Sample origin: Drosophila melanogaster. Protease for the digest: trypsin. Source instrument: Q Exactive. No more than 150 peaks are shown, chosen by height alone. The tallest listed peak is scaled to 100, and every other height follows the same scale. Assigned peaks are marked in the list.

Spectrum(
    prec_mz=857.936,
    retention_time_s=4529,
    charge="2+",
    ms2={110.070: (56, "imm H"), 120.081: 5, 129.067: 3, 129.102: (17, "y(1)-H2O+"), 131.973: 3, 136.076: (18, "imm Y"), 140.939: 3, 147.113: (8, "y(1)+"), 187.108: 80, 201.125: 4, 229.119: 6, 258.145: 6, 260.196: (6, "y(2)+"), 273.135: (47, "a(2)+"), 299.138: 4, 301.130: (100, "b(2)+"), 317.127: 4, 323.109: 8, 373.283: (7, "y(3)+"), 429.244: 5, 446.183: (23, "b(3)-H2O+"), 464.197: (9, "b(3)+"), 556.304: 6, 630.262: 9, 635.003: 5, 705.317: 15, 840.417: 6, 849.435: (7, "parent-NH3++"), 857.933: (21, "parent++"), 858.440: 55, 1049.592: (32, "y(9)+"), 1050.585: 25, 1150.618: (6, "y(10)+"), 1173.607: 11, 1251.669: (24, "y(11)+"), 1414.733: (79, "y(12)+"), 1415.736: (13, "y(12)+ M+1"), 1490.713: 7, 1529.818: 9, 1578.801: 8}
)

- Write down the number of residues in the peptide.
  Its length is 14 residues.

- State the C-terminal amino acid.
  K, lysine.

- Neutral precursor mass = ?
  The m/z less the proton mass (1.00728), all multiplied by 2, is 1713.857 Da.

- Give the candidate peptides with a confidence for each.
  HYYTTPSSYLELLK, very strong, 99%

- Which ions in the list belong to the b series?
  b2 and b3.